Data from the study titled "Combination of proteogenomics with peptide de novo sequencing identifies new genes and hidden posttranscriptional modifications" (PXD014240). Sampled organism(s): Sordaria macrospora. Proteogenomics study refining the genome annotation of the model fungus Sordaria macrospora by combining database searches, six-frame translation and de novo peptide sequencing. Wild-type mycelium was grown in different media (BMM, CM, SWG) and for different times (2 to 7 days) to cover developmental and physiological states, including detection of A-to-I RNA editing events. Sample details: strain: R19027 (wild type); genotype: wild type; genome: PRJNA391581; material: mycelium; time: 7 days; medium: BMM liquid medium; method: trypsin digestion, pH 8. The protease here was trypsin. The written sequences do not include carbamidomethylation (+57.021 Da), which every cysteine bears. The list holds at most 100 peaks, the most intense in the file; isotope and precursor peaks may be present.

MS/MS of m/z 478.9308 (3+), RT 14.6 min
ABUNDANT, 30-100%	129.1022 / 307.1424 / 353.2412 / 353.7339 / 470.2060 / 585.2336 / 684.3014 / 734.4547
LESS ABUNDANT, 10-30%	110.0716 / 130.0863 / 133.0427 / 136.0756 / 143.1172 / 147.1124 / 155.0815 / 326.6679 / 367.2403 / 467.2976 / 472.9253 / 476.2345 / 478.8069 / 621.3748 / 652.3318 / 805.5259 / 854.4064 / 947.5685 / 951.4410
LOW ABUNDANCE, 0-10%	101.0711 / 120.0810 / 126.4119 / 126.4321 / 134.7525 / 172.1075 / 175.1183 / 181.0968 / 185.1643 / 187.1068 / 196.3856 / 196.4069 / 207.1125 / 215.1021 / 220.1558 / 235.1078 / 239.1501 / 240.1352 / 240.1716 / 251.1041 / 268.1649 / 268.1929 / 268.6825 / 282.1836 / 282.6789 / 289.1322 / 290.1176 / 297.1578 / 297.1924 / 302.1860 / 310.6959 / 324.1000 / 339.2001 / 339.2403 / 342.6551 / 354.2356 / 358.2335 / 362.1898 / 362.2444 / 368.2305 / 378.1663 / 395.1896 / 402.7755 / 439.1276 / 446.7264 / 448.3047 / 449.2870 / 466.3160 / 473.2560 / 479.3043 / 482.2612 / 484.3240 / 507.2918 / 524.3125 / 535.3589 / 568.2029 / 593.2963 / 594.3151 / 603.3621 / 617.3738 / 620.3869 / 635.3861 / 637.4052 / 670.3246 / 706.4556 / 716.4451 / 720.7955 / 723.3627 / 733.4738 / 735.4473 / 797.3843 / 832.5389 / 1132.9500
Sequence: QKKVPGIVDYCK
Reliability: very high, 99%
Modifications: only the fixed ones
Calculated mass: 1433.7701 Da
Error: +0.3 ppm
Share of listed intensity explained: 63%
Bonds covered: 8 of 11
Protein's organism: Sordaria macrospora
Stretches of unproven order: Q1-V4
Peak labels:
ion	m/z
a1	101.0711
b2-H2O^2	120.0810
y1-H2O	129.1022
y1-NH3	130.0863
Imm-C(cam)	133.0427
Imm-Y	136.0756
y1	147.1124
PG internal	155.0815
VD-CO internal	187.1068
VD internal	215.1021
b2-H2O	239.1501
b2-NH3	240.1352
PGI internal	268.1649
b5-H2O^2	282.1836
b5-NH3^2	282.6789
y2-H2O	289.1322
y2-NH3	290.1176
y2	307.1424
b6-H2O^2	310.6959
YC internal	324.1000
y5^2	342.6551
b3-NH3	368.2305
VDY internal	378.1663
DYC internal	439.1276
b4-H2O	466.3160
b4-NH3	467.2976
y3	470.2060
precursor-H2O^3	472.9253
precursor-H2O^3 13C	473.2560
y8^2	476.2345
PGIVD internal	482.2612
b4	484.3240
y4-NH3	568.2029
y4	585.2336
b6-H2O	620.3869
b6-NH3	621.3748
y5	684.3014
b7-H2O	733.4738
b7-NH3	734.4547
y6	797.3843
b8-H2O	832.5389
y7	854.4064
b9-H2O	947.5685